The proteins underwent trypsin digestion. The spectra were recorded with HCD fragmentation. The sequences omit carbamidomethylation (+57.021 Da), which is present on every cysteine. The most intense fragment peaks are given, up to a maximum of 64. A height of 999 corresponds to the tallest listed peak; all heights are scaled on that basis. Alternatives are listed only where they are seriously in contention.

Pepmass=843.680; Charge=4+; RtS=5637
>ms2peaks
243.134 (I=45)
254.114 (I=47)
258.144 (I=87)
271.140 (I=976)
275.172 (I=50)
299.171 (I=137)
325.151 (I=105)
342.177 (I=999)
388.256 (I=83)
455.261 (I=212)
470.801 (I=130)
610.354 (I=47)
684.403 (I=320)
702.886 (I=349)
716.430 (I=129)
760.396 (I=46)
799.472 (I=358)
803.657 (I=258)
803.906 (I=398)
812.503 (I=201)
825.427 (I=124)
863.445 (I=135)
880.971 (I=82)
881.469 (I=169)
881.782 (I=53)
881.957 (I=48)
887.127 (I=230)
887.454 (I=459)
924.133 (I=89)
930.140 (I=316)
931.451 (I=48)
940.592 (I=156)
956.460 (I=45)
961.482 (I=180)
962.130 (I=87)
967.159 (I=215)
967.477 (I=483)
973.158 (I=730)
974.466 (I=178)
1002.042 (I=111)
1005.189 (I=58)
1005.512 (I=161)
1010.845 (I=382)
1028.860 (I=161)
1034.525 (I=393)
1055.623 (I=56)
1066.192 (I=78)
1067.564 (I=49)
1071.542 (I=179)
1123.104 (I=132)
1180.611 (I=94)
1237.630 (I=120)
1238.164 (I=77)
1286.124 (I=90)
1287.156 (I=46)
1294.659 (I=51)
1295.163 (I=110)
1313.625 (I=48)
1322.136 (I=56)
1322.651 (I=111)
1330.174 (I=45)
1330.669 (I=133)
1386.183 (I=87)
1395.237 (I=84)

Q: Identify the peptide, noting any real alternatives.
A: [Carbamyl]-VQALEEANNDLENKIQDWYDKKGPAAIQK [very strong, 99%]

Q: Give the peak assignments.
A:
  243.134 LE internal
  254.114 b2-NH3
  258.144 y2-NH3
  271.140 b2
  275.172 y2
  325.151 b3-NH3
  342.177 b3
  388.256 y3
  455.261 b4
  470.801 y9++
  610.354 y6-NH3
  684.403 y7
  702.886 y12++
  760.396 y13++
  812.503 y8
  825.427 y21+++
  863.445 y22+++
  880.971 y15++
  881.469 y15++ M+1
  887.127 y23+++
  887.454 y23+++ M+1
  930.140 y24+++
  940.592 y9
  973.158 y25+++
  1002.042 y17++
  1010.845 y26+++
  1034.525 y27+++
  1055.623 y10
  1123.104 y19++
  1180.611 y20++
  1237.630 y21++
  1294.659 y22++
  1295.163 y22++ M+1
  1330.174 y23++
  1330.669 y23++ M+1
  1386.183 y24-NH3++

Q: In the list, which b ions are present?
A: b2, b3 and b4.

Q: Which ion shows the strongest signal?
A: The signal at m/z 342.177 is annotated b3: the first 3 residues (VQA), charge 1+.